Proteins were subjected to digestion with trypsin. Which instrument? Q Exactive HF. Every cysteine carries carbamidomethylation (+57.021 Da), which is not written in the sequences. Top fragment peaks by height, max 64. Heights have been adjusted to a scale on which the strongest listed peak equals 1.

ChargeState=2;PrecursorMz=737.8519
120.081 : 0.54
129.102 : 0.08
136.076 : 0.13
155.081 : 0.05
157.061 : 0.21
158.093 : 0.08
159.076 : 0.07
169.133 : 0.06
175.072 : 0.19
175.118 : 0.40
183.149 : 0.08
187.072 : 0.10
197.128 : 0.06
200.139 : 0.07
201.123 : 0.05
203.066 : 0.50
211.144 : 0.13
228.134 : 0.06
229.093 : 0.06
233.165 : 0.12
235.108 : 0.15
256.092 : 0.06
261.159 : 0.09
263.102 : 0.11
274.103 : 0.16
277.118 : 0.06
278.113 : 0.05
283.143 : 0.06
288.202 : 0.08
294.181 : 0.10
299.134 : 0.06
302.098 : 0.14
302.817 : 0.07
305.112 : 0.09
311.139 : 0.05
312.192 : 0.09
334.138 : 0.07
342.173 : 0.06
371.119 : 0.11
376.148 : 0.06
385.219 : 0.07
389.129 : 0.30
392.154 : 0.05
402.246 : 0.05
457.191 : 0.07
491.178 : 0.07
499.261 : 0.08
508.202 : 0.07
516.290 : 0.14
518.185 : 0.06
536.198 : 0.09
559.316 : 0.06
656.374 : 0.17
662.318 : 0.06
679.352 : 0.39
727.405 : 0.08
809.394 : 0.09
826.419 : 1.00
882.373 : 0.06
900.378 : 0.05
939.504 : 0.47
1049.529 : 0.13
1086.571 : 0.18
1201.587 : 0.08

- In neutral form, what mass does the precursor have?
  1473.689 Da, i.e. (m/z − 1.00728) × 2.

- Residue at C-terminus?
  R, that is, arginine.

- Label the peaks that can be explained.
  175.118 y1 +R, 288.202 y2 +L, 402.246 y3 +N, 516.290 y4 +N, 679.352 y5 +Y, 826.419 y6 +F, 939.504 y7 +I, 1086.571 y8 +F, 203.066 b2 +SD, 274.103 b3 +A, 389.129 b4 +D, 536.198 b5 +F, 158.093 y1-NH3, 385.219 y3-NH3, 499.261 y4-NH3, 809.394 y6-NH3, 256.092 b3-H2O, 371.119 b4-H2O, 518.185 b5-H2O, 175.072 a2, 508.202 a5, 159.076 internal DA-CO, 187.072 internal DA, 229.093 internal NN, 233.165 internal FI-CO, 235.108 internal DF-CO, 261.159 internal FI, 263.102 internal DF, 278.113 internal YN, 283.143 internal FY-CO, 302.098 internal DAD, 311.139 internal FY, 334.138 internal ADF, 392.154 internal YNN, 120.081 immonium F, 136.076 immonium Y

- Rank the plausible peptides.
  SDADFIFYNNLR (confidence 99%)
Another precursor seems to contribute: GAVEHDGFSPVEM[Oxidation]IAPGVIDR (3+, m/z 738.03): 228.134 b3, 559.316 y5, 656.374 y6, 727.405 y7, 900.378 b9